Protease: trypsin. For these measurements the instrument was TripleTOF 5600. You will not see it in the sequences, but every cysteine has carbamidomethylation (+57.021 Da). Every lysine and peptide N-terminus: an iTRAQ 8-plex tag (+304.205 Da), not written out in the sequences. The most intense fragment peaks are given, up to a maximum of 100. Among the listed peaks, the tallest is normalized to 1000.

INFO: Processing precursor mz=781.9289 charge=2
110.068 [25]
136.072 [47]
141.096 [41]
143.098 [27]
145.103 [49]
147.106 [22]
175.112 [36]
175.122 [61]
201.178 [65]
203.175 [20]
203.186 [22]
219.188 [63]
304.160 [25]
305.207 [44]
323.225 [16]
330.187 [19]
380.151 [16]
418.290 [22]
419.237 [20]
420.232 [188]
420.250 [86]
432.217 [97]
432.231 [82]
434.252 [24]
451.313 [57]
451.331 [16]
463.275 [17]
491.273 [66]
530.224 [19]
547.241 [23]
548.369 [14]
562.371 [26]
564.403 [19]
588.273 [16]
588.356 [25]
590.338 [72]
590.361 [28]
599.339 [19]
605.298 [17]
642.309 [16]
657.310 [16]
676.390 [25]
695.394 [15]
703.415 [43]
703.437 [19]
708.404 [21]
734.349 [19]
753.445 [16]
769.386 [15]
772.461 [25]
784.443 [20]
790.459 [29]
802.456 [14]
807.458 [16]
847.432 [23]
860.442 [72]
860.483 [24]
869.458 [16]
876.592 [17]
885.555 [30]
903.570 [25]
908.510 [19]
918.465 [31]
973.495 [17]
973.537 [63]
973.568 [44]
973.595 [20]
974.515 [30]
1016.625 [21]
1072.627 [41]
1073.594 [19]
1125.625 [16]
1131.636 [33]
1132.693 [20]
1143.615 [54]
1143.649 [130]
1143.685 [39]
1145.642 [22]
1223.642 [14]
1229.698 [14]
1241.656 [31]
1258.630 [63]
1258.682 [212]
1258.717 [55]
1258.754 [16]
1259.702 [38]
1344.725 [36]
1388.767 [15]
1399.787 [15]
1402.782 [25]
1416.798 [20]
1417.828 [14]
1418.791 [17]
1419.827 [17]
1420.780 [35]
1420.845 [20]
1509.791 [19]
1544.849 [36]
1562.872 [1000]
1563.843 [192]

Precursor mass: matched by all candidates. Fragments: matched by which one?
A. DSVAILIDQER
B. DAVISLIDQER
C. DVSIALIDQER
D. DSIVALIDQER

Option B. Tally of matched b and y ions: 11 for A, 16 for B, 11 for C and 11 for D.

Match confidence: 90%
Other candidates: DAVISIIDQER, 10%
Fragment ions (top candidate): 420.23 b1+; 1143.65 y10+; 432.22 y3+; 590.34 b3+; 860.44 y7+; 491.27 b2+; 973.54 y8+; 175.12 y1+; 1259.70 b9+; 1131.64 b8+; 790.46 b5+; 304.16 y2+; 772.46 b5-H2O+; 547.24 y4+; 1016.63 b7+; 530.22 y4-NH3+; 703.44 b4+; 463.28 a2+; 1125.63 y10-H2O+; 642.31 y5-H2O+; 1388.77 b10+